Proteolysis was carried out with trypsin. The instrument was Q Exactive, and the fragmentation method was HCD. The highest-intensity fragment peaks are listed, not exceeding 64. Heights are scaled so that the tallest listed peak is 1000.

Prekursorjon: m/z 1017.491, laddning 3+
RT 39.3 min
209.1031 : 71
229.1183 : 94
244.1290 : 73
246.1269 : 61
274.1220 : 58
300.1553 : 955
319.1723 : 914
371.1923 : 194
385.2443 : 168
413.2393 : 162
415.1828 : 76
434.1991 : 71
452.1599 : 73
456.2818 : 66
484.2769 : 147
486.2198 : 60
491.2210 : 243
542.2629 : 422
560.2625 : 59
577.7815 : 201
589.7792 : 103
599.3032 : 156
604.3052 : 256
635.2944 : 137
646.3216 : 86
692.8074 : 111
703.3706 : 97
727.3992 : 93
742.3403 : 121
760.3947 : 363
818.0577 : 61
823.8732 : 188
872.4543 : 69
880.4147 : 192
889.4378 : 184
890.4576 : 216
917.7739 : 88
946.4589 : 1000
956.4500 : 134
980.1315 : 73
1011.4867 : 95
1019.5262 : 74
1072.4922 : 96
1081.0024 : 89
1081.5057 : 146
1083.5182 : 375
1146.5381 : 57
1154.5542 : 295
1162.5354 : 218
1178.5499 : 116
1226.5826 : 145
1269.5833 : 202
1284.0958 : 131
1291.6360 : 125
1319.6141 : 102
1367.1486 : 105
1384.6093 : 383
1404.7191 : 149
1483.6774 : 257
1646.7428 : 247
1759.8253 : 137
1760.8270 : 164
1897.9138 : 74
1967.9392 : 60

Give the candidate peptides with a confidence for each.
LADLADKYQC[Carbamidomethyl]ILYVDDAHGEGVLGDSGR, high

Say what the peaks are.
y10 (946.4589); b3 (300.1553); y3 (319.1723); y11^2+ (542.2629); y14 (1384.6093); y11 (1083.5182); y8 (760.3947); y12 (1154.5542); y15 (1483.6774); y6 (604.3052); y16 (1646.7428); y5 (491.2210); y21^2+ (1162.5354); b8 (890.4576); y13 (1269.5833); y12^2+ (577.7815); internal ADLA (371.1923); y17^2+ (880.4147); y16^2+ (823.8732); y9 (889.4378); a4 (385.2443); y17 M+1 (1760.8270); b4 (413.2393); b6 (599.3032); b12 (1404.7191); b5 (484.2769); b19^2+ (1081.5057); y22^2+ (1226.5826); y17 (1759.8253); y13^2+ (635.2944); y23^2+ (1284.0958); b11 (1291.6360); y15^2+ (742.3403); b10 (1178.5499); y14^2+ (692.8074); y25-18^2+ (1367.1486); b10^2+ (589.7792); y24^2+ (1319.6141); y7 (703.3706); precursor-18^3+ (1011.4867); internal DL (229.1183); b7 (727.3992); y20^2+ (1081.0024); y25^3+ (917.7739); b11^2+ (646.3216); internal DLAD (415.1828); internal DK (244.1290); internal YQC[Carbamidomethyl] (452.1599); y4 (434.1991); internal AH (209.1031); b8-18 (872.4543); a5 (456.2818); internal C[Carbamidomethyl]I-28 (246.1269); b17 (1967.9392); internal C[Carbamidomethyl]I (274.1220)